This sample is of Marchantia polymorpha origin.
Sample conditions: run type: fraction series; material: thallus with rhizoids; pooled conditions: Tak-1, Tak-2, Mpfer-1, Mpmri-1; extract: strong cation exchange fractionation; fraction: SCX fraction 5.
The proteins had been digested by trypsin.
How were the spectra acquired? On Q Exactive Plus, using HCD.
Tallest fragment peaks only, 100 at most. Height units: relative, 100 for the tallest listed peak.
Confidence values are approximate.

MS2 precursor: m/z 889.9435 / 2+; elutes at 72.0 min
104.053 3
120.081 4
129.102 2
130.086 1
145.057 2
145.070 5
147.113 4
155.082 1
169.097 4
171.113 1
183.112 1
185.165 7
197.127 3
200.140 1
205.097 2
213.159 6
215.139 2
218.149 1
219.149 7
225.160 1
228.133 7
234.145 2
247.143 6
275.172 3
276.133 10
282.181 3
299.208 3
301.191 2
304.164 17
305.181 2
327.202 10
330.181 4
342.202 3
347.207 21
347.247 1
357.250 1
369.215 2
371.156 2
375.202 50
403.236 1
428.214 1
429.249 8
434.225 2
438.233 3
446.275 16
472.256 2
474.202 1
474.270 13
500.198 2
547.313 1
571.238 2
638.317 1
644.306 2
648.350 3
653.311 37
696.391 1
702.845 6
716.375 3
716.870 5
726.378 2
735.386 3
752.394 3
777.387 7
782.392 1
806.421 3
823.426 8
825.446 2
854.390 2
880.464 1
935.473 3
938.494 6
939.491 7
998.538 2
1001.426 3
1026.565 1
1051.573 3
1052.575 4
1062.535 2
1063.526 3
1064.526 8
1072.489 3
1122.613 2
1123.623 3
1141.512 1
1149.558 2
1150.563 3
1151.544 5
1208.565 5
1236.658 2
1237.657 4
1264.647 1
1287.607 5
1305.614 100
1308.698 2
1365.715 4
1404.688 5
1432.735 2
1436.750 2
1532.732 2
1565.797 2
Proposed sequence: VFGAVPGSEEASTLEASK
Conf.: 0.99
Other candidates: none
Mods: none
Formula: C77H123N19O29
Calculated mass: 1777.8734 Da
Precursor error: -0.5 ppm
Intensity explained: 67%
Bond coverage: 16 of 17
Measured neutral mass: 1777.872 Da
Order taken from the database: V1-F2
Identified fragments: imm F (120.081), y1-H2O (129.102), y1-NH3 (130.086), y1 (147.113), internal PG (155.082), internal AV (171.113), internal VP (197.127), internal FG (205.097), internal TL (215.139), a2 (219.149), internal GAV (228.133), y2 (234.145), b2 (247.143), internal FGA (276.133), b3 (304.164), y3 (305.181), a4 (347.207), internal PGSE (371.156), b4 (375.202), y4 (434.225), a5 (446.275), b5 (474.270), internal PGSEE (500.198), y5 (547.313), internal PGSEEA (571.238), y13-H2O²⁺ (644.306), y6 (648.350), y13²⁺ (653.311), y14²⁺ (702.845), y7 (735.386), y8 (806.421), y9 (935.473), y10 (1064.526), y11 (1151.544), y12 (1208.565), y13-H2O (1287.607), y13 (1305.614), y14 (1404.688), y16 (1532.732)